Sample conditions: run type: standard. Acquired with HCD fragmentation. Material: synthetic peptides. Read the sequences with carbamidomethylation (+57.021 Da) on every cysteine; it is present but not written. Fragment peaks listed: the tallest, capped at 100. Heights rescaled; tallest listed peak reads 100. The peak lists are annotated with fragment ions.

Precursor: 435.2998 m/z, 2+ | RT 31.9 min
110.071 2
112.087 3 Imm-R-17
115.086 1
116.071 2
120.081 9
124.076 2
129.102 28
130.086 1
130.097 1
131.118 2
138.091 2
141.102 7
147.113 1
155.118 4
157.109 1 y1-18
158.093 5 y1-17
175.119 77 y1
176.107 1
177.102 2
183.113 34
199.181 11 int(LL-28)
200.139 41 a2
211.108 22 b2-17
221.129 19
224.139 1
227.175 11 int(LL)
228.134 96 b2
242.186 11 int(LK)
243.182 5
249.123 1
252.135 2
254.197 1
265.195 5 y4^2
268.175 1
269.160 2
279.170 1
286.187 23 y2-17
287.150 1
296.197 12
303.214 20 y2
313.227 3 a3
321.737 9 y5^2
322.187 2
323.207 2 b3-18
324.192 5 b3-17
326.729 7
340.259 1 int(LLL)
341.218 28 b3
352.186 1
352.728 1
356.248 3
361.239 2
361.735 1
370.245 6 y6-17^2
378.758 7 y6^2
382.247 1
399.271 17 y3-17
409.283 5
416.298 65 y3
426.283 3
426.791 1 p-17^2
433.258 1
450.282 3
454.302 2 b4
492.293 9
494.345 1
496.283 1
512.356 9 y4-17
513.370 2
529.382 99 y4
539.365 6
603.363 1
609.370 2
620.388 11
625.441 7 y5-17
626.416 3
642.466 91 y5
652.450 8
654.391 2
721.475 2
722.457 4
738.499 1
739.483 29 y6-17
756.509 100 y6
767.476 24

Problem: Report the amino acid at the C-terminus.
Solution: Arginine [R].

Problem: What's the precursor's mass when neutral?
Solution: In daltons, 868.585, from (m/z − 1.00728) × 2.

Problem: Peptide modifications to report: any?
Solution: Modifications to report: none.

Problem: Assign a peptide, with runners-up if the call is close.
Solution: INLLLKR
P(correct): 0.99

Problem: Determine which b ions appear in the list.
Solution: b2, b3 and b4.